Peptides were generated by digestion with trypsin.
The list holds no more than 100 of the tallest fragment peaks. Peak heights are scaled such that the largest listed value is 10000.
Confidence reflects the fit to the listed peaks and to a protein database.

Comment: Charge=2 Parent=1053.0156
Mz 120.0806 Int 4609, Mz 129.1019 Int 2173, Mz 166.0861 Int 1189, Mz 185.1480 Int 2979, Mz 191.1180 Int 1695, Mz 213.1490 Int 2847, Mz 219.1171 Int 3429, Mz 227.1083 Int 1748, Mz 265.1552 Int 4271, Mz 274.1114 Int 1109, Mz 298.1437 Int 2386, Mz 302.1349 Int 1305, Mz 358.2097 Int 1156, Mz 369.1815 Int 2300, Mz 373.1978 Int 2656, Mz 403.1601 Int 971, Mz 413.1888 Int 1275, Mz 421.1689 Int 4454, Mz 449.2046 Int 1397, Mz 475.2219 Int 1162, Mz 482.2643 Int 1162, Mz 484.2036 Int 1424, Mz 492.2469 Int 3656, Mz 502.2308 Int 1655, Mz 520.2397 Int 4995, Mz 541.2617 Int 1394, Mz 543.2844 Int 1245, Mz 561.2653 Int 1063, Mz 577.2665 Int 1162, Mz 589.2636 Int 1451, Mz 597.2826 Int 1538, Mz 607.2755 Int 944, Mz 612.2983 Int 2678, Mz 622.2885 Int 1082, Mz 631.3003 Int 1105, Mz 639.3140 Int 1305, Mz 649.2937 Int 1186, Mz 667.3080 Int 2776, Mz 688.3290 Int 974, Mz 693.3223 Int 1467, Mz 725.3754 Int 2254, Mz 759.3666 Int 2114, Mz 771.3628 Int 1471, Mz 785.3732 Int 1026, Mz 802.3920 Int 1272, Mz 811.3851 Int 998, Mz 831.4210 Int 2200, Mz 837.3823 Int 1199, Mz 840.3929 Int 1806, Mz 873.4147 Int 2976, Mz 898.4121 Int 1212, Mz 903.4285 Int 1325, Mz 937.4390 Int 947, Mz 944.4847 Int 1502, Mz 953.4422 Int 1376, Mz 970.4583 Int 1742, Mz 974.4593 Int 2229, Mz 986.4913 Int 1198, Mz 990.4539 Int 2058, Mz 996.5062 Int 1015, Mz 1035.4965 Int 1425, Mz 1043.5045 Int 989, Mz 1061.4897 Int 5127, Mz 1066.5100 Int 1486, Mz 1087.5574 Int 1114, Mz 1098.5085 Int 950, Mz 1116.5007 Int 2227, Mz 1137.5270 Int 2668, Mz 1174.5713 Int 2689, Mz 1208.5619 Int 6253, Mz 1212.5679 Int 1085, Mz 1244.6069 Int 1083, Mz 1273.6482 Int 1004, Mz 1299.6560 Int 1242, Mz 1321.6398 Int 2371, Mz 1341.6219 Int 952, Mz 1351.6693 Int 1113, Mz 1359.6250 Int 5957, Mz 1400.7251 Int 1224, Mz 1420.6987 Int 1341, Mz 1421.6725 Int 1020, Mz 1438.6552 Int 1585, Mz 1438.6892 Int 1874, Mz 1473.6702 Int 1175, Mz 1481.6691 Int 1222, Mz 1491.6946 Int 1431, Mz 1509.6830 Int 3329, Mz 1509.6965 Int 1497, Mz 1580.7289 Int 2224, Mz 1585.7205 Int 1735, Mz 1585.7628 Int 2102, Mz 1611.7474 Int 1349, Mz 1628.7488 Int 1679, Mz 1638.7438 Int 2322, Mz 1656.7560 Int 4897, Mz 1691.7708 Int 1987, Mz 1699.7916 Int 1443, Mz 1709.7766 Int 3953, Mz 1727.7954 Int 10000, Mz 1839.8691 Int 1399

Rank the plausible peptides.
FASDVFSTNFKDPEAAIVF - 99%

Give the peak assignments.
ion	m/z
y1	166.09
y2	265.16
b4	421.17
b5	520.24
b6	667.31
b10	1116.50
b11	1244.61
b12	1359.63
b14	1585.72
b15	1656.76
b16	1727.80
y13-H2O	1420.70
b4-H2O	403.16
b5-H2O	502.23
b6-H2O	649.29
b8-H2O	837.38
b12-H2O	1341.62
b13-H2O	1438.66
b15-H2O	1638.74
b16-H2O	1709.78
a2	191.12
a5	492.25
a6	639.31
a16	1699.79
SDV internal	302.13
SDVF internal	449.20
PEAAI internal	482.26
imm. F	120.08

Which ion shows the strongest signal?
The peak at m/z 1727.7954 is the ion b16, which here means the first 16 residues (FASDVFSTNFKDPEAA), charge 1+.

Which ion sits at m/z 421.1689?
m/z 421.1689 is labelled b4, which refers to the first 4 residues (FASD), charge 1+.

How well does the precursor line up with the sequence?
By calculation the m/z is 1053.0149, which means an error of +0.6 ppm.